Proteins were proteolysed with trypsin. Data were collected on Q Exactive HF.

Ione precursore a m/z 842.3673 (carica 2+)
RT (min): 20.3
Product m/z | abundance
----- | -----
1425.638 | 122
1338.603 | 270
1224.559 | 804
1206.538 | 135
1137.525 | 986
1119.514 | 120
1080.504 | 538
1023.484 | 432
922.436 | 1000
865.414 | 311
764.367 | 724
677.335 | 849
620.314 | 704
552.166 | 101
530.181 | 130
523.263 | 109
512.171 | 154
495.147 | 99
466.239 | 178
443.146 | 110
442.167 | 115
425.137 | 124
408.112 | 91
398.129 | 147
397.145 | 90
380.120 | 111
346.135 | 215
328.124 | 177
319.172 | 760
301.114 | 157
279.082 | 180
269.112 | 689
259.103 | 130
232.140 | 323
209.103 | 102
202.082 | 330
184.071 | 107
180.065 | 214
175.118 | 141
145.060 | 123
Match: GSNSNSGGTGTSGPGFSGR, 0.99
Elemental formula: C65H102N24O29 | Calculated mass: 1682.7245 Da | Mass error: -2.6 ppm | Cleavages seen: 17 of 18 | Residues whose order the peaks leave open: G1-S2
Labelled peaks:
y1: 175.118
y2: 232.140
y3: 319.172
y4: 466.239
y5: 523.263
y6: 620.314
y7: 677.335
y8: 764.367
y9: 865.414
y10: 922.436
y11: 1023.484
y12: 1080.504
y13: 1137.525
y14: 1224.559
y15: 1338.603
y16: 1425.638
b2: 145.060
b3: 259.103
b4: 346.135
y13-H2O: 1119.514
y14-H2O: 1206.538
b4-H2O: 328.124
b5-H2O: 442.167
b6-NH3: 530.181
SN-H2O internal: 184.071
SN internal: 202.082